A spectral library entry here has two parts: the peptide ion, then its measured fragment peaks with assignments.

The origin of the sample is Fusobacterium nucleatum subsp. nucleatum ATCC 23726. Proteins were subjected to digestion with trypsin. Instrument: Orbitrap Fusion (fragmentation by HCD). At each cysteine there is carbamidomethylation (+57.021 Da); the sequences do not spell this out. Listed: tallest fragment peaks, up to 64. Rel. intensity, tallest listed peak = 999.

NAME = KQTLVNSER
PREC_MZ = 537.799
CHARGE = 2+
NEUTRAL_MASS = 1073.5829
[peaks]
104.78: 48;
111.73: 58;
115.74: 60;
118.62: 70;
120.08: 902;
125.85: 57;
129.10: 999;
130.09: 84;
136.83: 65;
147.11: 151;
147.79: 63;
149.04: 102;
149.15: 91;
149.16: 203;
149.16: 182;
149.17: 376;
149.17: 506;
149.18: 276;
149.18: 201;
149.19: 158;
157.38: 66;
167.06: 114;
173.14: 76;
173.46: 537;
175.12: 156 "y1";
177.47: 72;
183.54: 100;
185.62: 77;
207.11: 104;
212.14: 106;
215.14: 85;
222.12: 75;
230.15: 82;
239.15: 116 "b2-H2O";
240.13: 135 "b2-NH3";
244.13: 87;
257.16: 99 "b2";
278.15: 108;
294.15: 106;
299.06: 431;
301.06: 109;
311.32: 88;
350.63: 84;
397.84: 102;
416.04: 83;
428.86: 99;
442.65: 92;
473.29: 108;
474.27: 302;
505.24: 172 "y4";
520.28: 92;
531.27: 87;
601.52: 111;
604.30: 298 "y5";
688.85: 109;
717.39: 252 "y6";
818.44: 814 "y7";
929.47: 130 "y8-NH3";
946.50: 440 "y8"
Assignment confidence: very strong, 99%